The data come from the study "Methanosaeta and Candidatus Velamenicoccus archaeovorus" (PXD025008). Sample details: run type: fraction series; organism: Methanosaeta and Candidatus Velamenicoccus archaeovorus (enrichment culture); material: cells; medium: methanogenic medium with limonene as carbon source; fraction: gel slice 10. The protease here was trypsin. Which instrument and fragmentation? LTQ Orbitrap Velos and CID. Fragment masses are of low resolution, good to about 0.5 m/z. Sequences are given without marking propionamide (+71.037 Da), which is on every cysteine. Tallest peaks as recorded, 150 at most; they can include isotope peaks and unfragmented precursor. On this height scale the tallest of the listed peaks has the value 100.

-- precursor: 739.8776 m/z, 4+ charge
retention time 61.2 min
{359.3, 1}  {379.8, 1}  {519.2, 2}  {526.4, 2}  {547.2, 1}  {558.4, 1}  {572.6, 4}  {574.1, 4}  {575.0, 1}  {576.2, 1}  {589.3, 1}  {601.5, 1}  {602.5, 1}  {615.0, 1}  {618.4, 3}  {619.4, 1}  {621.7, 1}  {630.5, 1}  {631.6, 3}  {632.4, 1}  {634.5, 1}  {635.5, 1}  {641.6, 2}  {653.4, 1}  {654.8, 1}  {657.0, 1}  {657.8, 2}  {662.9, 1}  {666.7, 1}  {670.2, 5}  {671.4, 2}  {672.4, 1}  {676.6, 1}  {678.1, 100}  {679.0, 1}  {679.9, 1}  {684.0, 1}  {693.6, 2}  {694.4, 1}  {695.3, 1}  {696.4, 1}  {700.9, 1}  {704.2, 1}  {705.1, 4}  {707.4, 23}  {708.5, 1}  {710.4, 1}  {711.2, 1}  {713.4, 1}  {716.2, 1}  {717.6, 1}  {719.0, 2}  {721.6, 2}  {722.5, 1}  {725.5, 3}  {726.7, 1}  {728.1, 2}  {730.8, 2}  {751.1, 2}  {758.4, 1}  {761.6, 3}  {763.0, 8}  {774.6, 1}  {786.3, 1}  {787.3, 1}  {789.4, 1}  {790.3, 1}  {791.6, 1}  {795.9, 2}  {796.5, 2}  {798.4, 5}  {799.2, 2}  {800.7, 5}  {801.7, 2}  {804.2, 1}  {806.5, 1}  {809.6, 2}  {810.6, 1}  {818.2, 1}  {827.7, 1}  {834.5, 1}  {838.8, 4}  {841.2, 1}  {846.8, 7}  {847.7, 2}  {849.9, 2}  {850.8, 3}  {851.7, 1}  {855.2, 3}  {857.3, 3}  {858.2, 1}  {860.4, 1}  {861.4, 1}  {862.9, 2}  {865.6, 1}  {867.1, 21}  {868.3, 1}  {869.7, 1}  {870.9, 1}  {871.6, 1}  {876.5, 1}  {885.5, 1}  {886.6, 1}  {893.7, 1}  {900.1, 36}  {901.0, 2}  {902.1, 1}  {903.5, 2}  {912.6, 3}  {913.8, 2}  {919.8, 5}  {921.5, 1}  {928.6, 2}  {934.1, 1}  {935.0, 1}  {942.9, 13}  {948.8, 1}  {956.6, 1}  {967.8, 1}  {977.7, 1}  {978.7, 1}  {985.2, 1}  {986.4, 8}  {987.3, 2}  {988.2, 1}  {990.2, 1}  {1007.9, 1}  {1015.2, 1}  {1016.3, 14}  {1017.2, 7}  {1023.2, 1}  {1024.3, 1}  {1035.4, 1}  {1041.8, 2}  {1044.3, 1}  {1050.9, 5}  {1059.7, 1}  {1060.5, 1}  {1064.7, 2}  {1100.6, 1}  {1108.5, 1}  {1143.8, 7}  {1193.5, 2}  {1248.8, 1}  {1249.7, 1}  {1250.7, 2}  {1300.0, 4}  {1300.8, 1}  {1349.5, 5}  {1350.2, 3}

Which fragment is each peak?
572.6: y5, 670.2: y13^2+, 798.4: y15^2+ +EQ, 855.2: y16^2+ +I, 912.6: y17^2+ +D, 1050.9: y19^2+ +EF, 857.3: b8, 986.4: b9 +E, 1143.8: b21^2+, 900.1: b25^3+, 942.9: b26^3+ or b17-17^2+, 858.2: b8 iso1, 987.3: b9 iso1

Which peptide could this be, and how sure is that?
{"SLDEGQQVEFDIEQGPKGEQAVNVVKL": 0.99}

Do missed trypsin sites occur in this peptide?
The number of missed sites is 2: after K17 and K26.

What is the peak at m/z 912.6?
Ion y17^2+ is the peak at m/z 912.6: the last 17 residues (DIEQGPKGEQAVNVVKL), charge 2+.